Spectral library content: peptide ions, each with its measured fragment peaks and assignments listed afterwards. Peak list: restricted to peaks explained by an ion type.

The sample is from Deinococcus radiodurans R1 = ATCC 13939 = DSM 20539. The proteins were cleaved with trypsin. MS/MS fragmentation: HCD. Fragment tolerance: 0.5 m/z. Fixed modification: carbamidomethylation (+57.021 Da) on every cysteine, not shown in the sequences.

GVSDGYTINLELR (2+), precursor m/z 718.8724
129.18 52 a2
136.16 33 Y immonium
157.26 25 b2
175.19 37 y1
288.38 20 y2
417.36 20 y3
644.62 25 y5
757.55 44 y6
858.63 100 y7
1078.85 19 y9
1280.89 53 y11
How sure: 0.99

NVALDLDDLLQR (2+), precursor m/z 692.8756
157.22 9 y1-H2O
175.10 10 y1
186.26 80 a2
214.20 69 b2
285.21 56 b3
416.26 10 y3
529.47 25 y4
644.55 29 y5
759.45 18 y6
760.54 10 y6 iso1
872.83 20 y7
987.66 59 y8
988.56 15 y8 iso1
1100.82 58 y9
1101.89 13 y9 iso1
1171.87 100 y10
1172.91 30 y10 iso1
How sure: 0.99

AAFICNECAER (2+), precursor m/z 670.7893
120.11 93 F immonium
175.17 13 y1
290.24 99 b3
470.05 28 y7²⁺
778.62 35 y6
921.48 15 y7-NH3
938.46 100 y7
939.57 70 y7 iso1
1051.60 17 y8
How sure: 0.99

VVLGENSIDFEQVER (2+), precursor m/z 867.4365
175.21 47 y1
199.18 55 b2
304.25 26 y2
369.53 47 b4
807.51 85 y6
808.42 31 y6 iso1
922.61 100 y7
923.56 32 y7 iso1
1035.66 23 y8
1122.77 51 y9
1123.65 34 y9 iso1
1236.85 74 y10
1422.86 71 y12
1536.12 27 y13
How sure: 0.99